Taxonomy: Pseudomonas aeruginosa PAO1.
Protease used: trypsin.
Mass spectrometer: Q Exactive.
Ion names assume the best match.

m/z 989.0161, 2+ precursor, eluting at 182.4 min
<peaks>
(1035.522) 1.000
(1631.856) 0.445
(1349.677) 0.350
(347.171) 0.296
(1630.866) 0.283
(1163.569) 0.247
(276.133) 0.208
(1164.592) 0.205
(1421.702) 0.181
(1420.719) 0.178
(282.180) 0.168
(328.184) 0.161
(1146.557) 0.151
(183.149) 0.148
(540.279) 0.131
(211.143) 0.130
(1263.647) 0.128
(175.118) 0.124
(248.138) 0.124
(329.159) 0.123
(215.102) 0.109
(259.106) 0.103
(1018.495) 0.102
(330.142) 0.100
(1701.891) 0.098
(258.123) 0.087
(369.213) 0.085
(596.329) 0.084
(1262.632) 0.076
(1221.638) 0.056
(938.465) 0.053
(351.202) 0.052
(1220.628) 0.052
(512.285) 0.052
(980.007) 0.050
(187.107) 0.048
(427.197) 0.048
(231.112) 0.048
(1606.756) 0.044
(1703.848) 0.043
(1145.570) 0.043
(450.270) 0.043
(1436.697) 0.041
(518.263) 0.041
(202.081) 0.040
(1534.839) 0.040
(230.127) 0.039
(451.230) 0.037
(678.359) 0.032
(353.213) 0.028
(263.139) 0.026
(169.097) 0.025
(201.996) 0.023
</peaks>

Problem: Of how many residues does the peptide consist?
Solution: It contains 17 residues.

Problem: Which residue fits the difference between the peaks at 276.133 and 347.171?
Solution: Measured gap 71.038 versus residue mass 71.037: a match to alanine (A).

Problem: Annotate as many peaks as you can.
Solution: internal AP = 169.097; y1 = 175.118; internal PL-CO = 183.149; internal SV = 187.107; internal PL = 211.143; a2 = 248.138; b2-H2O = 258.123; b2-NH3 = 259.106; b2 = 276.133; internal APL = 282.180; b3-H2O = 329.159; b3-NH3 = 330.142; b3 = 347.171; internal PLAS = 369.213; b4-NH3 = 427.197; y3 = 451.230; y8++ = 518.263; b5-NH3 = 540.279; y5 = 678.359; y7 = 938.465; p-H2O++ = 980.007; y8-NH3 = 1018.495; y8 = 1035.522; y9-H2O = 1145.570; y9-NH3 = 1146.557; y9 = 1163.569; y10 = 1262.632; y11 = 1349.677; y12 = 1420.719; y14 = 1630.866; y14 iso1 = 1631.856; y15 = 1701.891

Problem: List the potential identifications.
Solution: QFAPLASVQPPYNLFER
Confidence in the match: confident

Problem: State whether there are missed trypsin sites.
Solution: Missed sites: 0.